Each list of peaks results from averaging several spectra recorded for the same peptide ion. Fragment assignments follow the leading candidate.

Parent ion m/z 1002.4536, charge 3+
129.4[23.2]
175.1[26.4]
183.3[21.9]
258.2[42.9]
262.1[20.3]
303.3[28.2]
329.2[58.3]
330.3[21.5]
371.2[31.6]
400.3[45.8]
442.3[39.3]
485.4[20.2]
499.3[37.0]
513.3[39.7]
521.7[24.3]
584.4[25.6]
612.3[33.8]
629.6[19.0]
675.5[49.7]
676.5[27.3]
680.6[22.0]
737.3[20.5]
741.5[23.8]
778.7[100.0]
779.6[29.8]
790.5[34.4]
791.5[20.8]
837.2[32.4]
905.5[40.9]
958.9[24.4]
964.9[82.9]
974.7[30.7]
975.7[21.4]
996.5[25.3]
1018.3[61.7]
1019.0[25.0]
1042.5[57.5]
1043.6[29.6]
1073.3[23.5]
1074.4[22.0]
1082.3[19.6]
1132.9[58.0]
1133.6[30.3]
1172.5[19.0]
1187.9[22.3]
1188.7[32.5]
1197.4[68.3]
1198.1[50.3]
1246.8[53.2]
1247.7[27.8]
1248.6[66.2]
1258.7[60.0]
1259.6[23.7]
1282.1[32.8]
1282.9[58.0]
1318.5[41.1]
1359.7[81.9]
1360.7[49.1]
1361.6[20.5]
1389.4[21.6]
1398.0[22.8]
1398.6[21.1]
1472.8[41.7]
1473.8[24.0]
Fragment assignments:
175.1 y1 +R
262.1 y2 +S
675.5 y7
790.5 y8 +D
905.5 y9 +D
1042.5 y10 +H
1258.7 y12 +SE
1359.7 y13 +T
680.6 y13(2+)
1472.8 y14 +L
737.3 y14(2+)
837.2 y16(2+) +SL
974.7 y18(2+) +C(cam)D
1018.3 y19(2+) +S
1132.9 y21(2+) +TQ(deam)
1197.4 y22(2+) +E
1282.9 y24(2+) +AV
1318.5 y25(2+) +A
1398.0 y26(2+) +C(cam)
964.9 y27(3+) +P
371.2 b3 +LPC(cam)
442.3 b4 +A
513.3 b5 +A
612.3 b6 +V
741.5 b7 +E
1389.4 y26-H2O(2+)
183.3 a2
584.4 a6
996.5 p-H2O(3+)
676.5 y7 M+1
791.5 y8 M+1
1043.6 y10 M+1
1259.6 y12 M+1
1360.7 y13 M+1
1473.8 y14 M+1
Plausible peptides:
- LPC(cam)AAVETQ(deam)SC(cam)DSLLTSEHDDGATALSR (prob. 99%)
PTMs: carbamidomethylation on C3, deamidation on Q9 and carbamidomethylation on C11 | Elemental formula: C121H197N35O50S2 | Bonds covered: 19 of 27

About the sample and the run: Sampled organism(s): Zea mays. Precursors were fragmented using HCD. Low-resolution MS/MS; allow 0.5 m/z on fragment masses.